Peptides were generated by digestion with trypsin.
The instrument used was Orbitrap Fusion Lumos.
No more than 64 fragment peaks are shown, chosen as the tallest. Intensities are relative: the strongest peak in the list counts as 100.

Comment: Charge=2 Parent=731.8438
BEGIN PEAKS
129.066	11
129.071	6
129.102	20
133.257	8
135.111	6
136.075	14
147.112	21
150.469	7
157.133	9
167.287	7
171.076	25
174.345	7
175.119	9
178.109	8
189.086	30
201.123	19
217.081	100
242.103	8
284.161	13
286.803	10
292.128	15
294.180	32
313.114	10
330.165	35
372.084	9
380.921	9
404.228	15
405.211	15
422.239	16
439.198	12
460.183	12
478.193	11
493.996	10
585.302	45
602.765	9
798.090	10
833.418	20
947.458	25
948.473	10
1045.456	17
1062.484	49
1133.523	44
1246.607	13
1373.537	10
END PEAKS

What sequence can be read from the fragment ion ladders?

Neutral mass 1461.673 Da (precursor m/z 731.8438, 2+).

y ladder (C-terminus first), start = water + proton (19.018):
y1 147.112: +128.094 = K
y2 294.180: +147.068 = F
y3 422.239: +128.059 = Q
y4 585.302: +163.063 = Y
y6 833.418: +248.116 = a gap that fits F + T (order open)
y7 947.458: +114.040 = N
y8 1062.484: +115.026 = D
y9 1133.523: +71.039 = A
y10 1246.607: +113.084 = L/I
Last y -> MH+ (whole peptide): 216.07 = a gap that fits D + T, or E + S (order open)

The b ions, taken from the N-terminus, build up from a proton (1.007):
b2 217.081: +216.074 = a gap that fits D + T, or E + S (order open)
b3 330.165: +113.084 = L/I

Reading, N- to C-terminus: [216.074 Da]LADN[248.116 Da]YQFK (unresolved stretches are given as masses). I and L are not distinguished.

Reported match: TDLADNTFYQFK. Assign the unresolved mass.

Gap 216.074 -> TD (216.075)
Gap 248.116 -> TF (248.116)
Calculated mass 1461.678 Da; observed 1461.673 Da.

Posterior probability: 99%
Fragment matches: 217.081 b2, 1062.484 y8, 585.302 y4, 1133.523 y9, 330.165 b3, 294.180 y2, 189.086 a2, 947.458 y7, 147.112 y1, 833.418 y6, 129.102 y1-18, 1045.456 y8-17, 422.239 y3, 404.228 y3-18, 405.211 y3-17, 292.128 YQ internal, 136.075 imm(Y), 1246.607 y10, 439.198 FYQ internal, 478.193 DNTF internal